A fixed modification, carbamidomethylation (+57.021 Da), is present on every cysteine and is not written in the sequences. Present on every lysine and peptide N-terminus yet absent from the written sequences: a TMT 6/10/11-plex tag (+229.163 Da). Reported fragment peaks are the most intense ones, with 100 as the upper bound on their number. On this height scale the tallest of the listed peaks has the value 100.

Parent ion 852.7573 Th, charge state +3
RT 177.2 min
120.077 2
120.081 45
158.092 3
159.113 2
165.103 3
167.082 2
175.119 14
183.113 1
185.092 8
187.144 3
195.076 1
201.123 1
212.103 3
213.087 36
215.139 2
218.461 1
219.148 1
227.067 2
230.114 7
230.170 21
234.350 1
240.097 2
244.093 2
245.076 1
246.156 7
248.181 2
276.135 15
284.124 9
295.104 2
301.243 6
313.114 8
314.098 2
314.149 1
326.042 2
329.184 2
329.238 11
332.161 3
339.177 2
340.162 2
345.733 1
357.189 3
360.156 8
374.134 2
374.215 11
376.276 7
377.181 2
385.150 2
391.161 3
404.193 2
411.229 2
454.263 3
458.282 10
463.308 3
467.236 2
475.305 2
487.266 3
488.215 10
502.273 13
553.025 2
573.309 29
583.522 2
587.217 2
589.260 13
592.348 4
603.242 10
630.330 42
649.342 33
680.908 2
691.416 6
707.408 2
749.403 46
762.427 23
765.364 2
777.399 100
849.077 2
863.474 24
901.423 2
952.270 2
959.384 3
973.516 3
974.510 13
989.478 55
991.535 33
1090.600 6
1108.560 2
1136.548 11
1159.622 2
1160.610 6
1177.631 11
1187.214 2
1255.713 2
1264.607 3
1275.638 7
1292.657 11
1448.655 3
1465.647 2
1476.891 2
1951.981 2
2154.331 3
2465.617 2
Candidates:
- VEDGFPDFQDSVQTLFQQAR | very strong, 99%
Modified residues: only the fixed ones
Formula: C111[13C]4H171N28[15N]O37
Theoretical neutral mass: 2555.2495 Da
Share of listed intensity explained: 84%
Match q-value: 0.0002
From protein: NGFI-A-binding protein 1 (NAB1, Q13506)
Residues: 334-353
Species: Homo sapiens
Identified fragments: 120.081 F immonium, 158.092 y1-NH3+, 175.119 y1+, 185.092 internal PD-CO, 187.144 internal TL-CO, 212.103 internal QT-H2O, 213.087 internal PD, 215.139 internal TL, 227.067 internal ED-H2O, 230.114 internal QT, 230.170 cleaved tag, 244.093 internal QD, 245.076 internal ED, 246.156 y2+, 276.135 internal FQ, 301.243 a1+, 329.184 internal VQT, 329.238 b1+, 357.189 y3-NH3+, 360.156 internal FPD, 374.215 y3+, 391.161 internal DFQ, 404.193 internal FQQ, 458.282 b2+, 487.266 y8-H2O++, 488.215 internal PDFQ, 502.273 y4+, 573.309 b3+, 603.242 internal PDFQD, 630.330 b4+, 649.342 y5+, 749.403 a5+, 762.427 y6+, 777.399 b5+, 863.474 y7+, 973.516 y8-H2O+, 974.510 y8-NH3+, 989.478 b7+, 991.535 y8+, 1090.600 y9+, 1136.548 b8+, 1159.622 y10-H2O+, 1160.610 y10-NH3+, 1177.631 y10+, 1264.607 b9+, 1275.638 y11-NH3+, 1292.657 y11+, 1448.655 b11-H2O+

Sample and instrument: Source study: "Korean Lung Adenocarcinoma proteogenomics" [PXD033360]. The analysed material came from Homo sapiens. Sample conditions: material: lung tissue; clinical group: never-smoker lung adenocarcinoma without EGFR or ALK alteration; extract: tryptic peptides, high-pH reversed-phase fraction, global proteome; fraction: 16. Protein cleavage by trypsin. Spectra from Q Exactive, fragmentation method HCD.